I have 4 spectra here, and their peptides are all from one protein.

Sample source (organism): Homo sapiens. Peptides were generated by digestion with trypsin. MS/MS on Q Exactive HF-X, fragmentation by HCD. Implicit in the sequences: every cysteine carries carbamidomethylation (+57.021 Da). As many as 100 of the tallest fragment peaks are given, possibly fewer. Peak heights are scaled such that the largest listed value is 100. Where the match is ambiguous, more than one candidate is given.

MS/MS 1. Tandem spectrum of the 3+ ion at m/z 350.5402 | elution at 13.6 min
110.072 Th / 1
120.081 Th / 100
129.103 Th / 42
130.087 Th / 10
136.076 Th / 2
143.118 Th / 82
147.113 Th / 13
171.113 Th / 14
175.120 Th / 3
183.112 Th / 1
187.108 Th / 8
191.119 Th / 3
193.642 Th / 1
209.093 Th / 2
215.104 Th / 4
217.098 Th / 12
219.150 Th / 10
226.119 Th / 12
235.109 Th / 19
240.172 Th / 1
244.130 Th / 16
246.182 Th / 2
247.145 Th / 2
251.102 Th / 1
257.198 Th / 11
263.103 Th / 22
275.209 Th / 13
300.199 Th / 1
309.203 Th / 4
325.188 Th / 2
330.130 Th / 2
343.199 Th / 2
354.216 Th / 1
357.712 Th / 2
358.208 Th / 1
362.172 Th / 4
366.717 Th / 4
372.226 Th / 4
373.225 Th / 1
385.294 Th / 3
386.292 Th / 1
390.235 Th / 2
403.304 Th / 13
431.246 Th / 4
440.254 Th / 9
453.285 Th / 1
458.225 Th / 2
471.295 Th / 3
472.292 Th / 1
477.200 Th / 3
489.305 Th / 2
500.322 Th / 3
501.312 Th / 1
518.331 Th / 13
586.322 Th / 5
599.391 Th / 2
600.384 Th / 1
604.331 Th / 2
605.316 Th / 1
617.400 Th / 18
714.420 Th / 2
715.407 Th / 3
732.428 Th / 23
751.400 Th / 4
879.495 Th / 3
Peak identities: 120.08 = imm F | 129.10 = y1-H2O | 130.09 = y1-NH3 | 143.12 = a2 | 147.11 = y1 | 171.11 = b2 | 187.11 = internal-DV-CO | 193.64 = y3-NH3²⁺ | 215.10 = internal-DV | 219.15 = internal-VF-CO | 235.11 = internal-FD-CO | 244.13 = internal-DK | 247.15 = internal-VF | 257.20 = y2-H2O | 263.10 = internal-FD | 275.21 = y2 | 300.20 = y5-H2O²⁺ | 309.20 = y5²⁺ | 330.13 = internal-DVD | 343.20 = internal-VDK | 357.71 = y6-H2O²⁺ | 358.21 = y6-NH3²⁺ | 362.17 = internal-VFD | 366.72 = y6²⁺ | 372.23 = internal-DKK | 385.29 = y3-H2O | 403.30 = y3 | 431.25 = y7-H2O²⁺ | 440.25 = y7²⁺ | 458.23 = internal-DVDK | 471.30 = internal-VDKK | 477.20 = internal-FDVD | 500.32 = y4-H2O | 518.33 = y4 | 599.39 = y5-H2O | 617.40 = y5 | 714.42 = y6-H2O | 715.41 = y6-NH3 | 732.43 = y6 | 879.50 = y7
Candidate: AVFDVDKKK
Certainty: 0.99
Alternative assignments: -

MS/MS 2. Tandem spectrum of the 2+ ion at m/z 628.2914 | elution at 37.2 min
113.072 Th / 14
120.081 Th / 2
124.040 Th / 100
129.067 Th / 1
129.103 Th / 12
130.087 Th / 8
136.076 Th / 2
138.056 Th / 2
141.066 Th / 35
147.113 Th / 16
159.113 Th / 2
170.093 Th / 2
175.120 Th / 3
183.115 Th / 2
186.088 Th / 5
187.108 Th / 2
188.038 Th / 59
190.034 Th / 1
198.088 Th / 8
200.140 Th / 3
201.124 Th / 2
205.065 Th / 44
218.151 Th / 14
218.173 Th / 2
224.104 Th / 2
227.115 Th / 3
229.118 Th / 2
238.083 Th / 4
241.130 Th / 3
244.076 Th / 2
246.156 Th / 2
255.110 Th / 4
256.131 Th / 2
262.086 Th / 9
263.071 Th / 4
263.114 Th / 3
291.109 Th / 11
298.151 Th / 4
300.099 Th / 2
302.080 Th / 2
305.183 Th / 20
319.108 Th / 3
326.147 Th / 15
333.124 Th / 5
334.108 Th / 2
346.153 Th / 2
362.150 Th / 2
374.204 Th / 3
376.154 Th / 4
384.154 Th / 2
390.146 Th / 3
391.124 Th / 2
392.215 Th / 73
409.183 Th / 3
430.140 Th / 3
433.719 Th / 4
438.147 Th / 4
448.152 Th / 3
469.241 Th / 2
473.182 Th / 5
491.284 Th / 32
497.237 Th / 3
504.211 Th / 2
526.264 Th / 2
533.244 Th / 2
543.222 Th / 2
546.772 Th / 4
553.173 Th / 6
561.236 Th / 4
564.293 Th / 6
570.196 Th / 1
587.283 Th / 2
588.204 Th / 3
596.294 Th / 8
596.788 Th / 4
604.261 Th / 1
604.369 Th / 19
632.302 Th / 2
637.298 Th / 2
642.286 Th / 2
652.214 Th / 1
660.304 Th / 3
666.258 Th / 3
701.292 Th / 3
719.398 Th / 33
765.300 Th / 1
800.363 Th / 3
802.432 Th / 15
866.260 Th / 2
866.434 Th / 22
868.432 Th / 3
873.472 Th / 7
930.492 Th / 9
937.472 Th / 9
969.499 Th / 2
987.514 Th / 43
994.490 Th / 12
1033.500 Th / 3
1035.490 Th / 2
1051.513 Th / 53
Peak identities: 129.07 = internal-GA | 129.10 = y1-H2O | 130.09 = y1-NH3 | 141.07 = b2-CH4SO | 147.11 = y1 | 159.11 = internal-VS-CO | 186.09 = internal-GGA | 187.11 = internal-VS | 198.09 = b3-CH4SO | 200.14 = y2-H2O | 201.12 = y2-NH3 | 205.07 = b2 | 218.15 = y2 | 229.12 = internal-DL | 244.08 = b3-H2O | 255.11 = b4-CH4SO | 262.09 = b3 | 263.07 = internal-M[Oxidation]D | 305.18 = y3 | 319.11 = b4 | 326.15 = b5-CH4SO | 333.12 = internal-M[Oxidation]GGA | 334.11 = internal-AM[Oxidation]D | 362.15 = a5 | 374.20 = y4-H2O | 376.15 = internal-M[Oxidation]DL | 390.15 = b5 | 392.22 = y4 | 433.72 = y8²⁺ | 469.24 = y9²⁺ | 473.18 = b6-CH4SO | 491.28 = y5 | 526.26 = y11²⁺ | 604.37 = y6 | 652.21 = b7 | 701.29 = b8-CH4SO | 719.40 = y7 | 765.30 = b8 | 800.36 = b9-CH4SO | 802.43 = y8-CH4SO | 866.43 = y8 | 873.47 = y9-CH4SO | 930.49 = y10-CH4SO | 937.47 = y9 | 987.51 = y11-CH4SO | 994.49 = y10 | 1033.50 = y11-H2O | 1051.51 = y11
Candidate: GM[Oxidation]GGAM[Oxidation]DLVSSAK
Certainty: 0.99
Alternative assignments: -

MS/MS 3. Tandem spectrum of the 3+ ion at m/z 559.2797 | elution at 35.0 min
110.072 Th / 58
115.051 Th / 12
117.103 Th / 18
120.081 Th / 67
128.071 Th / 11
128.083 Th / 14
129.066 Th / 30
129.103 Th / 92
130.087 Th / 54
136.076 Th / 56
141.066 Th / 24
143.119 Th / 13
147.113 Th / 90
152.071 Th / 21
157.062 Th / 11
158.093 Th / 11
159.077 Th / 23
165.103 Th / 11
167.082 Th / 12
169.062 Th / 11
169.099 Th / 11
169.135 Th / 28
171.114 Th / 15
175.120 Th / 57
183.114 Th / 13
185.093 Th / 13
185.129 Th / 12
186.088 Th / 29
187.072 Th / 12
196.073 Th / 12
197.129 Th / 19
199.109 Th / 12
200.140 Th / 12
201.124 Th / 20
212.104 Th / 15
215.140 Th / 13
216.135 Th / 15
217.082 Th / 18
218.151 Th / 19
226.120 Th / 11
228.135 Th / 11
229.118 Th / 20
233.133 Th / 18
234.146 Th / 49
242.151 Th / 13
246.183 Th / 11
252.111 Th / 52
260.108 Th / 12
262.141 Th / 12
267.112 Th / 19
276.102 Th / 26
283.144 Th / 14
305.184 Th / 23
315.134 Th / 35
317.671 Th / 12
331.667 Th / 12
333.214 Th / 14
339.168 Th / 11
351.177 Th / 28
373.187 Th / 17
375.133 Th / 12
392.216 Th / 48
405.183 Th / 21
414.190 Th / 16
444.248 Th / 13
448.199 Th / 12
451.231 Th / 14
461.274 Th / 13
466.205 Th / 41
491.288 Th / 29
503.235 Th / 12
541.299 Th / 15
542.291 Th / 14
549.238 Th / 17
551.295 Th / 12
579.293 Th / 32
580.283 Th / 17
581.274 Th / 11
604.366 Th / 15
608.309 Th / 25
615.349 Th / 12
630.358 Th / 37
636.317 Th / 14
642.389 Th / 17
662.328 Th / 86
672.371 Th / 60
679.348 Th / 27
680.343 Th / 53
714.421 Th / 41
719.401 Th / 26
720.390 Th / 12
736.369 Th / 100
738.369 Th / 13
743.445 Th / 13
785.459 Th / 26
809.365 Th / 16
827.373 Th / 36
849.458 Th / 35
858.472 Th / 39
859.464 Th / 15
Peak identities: 110.07 = imm H | 115.05 = b2 | 129.10 = y1-H2O | 130.09 = y1-NH3 | 147.11 = y1 | 216.14 = y2-H2O | 234.15 = y2 | 242.15 = internal-LGA | 252.11 = b3 | 276.10 = internal-GAM[Oxidation] | 331.67 = b7-H2O²⁺ | 333.21 = y3 | 351.18 = b4 | 405.18 = b8-H2O²⁺ | 414.19 = b8²⁺ | 444.25 = y4-NH3 | 448.20 = b5-H2O | 461.27 = y4 | 466.21 = b5 | 551.30 = a6 | 579.29 = b6 | 608.31 = y5 | 615.35 = y6-CH4SO | 662.33 = b7-H2O | 672.37 = y7-CH4SO | 679.35 = y6 | 680.34 = b7 | 736.37 = y7 | 785.46 = y8-CH4SO | 809.37 = b8-H2O | 827.37 = b8 | 849.46 = y8
Candidate: GGHVDLTM[Oxidation]LGAM[Oxidation]QVSK
Certainty: 0.99
Alternative assignments: -

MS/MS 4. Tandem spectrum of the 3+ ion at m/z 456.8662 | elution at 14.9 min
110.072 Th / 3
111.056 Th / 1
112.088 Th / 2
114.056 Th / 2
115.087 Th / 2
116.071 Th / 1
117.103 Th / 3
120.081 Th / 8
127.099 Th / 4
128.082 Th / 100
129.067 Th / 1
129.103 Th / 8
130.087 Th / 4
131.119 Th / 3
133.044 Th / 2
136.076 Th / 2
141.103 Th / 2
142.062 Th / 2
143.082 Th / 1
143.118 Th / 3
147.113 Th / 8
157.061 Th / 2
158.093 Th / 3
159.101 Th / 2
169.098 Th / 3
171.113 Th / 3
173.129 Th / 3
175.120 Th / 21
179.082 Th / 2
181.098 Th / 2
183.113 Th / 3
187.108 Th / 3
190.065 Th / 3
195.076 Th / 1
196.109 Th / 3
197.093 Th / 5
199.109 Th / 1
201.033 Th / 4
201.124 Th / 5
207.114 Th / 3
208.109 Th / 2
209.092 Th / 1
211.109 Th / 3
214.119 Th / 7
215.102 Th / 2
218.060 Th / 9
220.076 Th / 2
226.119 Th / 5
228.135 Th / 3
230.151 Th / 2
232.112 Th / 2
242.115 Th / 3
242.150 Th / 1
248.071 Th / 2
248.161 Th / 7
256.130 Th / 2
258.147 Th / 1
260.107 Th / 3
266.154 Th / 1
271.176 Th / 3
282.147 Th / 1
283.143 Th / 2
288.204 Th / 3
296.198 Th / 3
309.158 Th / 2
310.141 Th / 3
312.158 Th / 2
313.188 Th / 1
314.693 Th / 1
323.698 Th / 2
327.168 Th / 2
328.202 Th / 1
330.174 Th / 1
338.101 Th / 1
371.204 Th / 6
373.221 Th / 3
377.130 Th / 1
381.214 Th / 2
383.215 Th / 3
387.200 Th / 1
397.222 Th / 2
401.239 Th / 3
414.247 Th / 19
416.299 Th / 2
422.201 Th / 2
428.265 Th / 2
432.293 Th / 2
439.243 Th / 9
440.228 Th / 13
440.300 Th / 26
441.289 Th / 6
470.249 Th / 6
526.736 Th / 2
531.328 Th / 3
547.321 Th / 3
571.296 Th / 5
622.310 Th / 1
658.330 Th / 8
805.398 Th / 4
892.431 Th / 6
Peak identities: 110.07 = imm H | 112.09 = imm R-NH3 | 120.08 = imm F | 133.04 = imm C(cam) | 158.09 = y1-NH3 | 175.12 = y1 | 190.07 = a2 | 218.06 = b2 | 383.22 = y3 | 470.25 = y4 | 526.74 = y9²⁺ | 571.30 = y5 | 658.33 = y6 | 805.40 = y7 | 892.43 = y8
Candidate: GCVCSFSTSAHR
Certainty: 0.99
Alternative assignments: -

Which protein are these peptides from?
Succinyl-CoA:3-ketoacid coenzyme A transferase 1, mitochondrial (OXCT1, P55809).

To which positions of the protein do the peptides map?
GCVCSFSTSAHR (27-38), GGHVDLTMLGAMQVSK (391-406), GMGGAMDLVSSAK (422-434), AVFDVDKKK (474-482).

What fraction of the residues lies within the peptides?
Covered: 50 of 520 residues = 10%.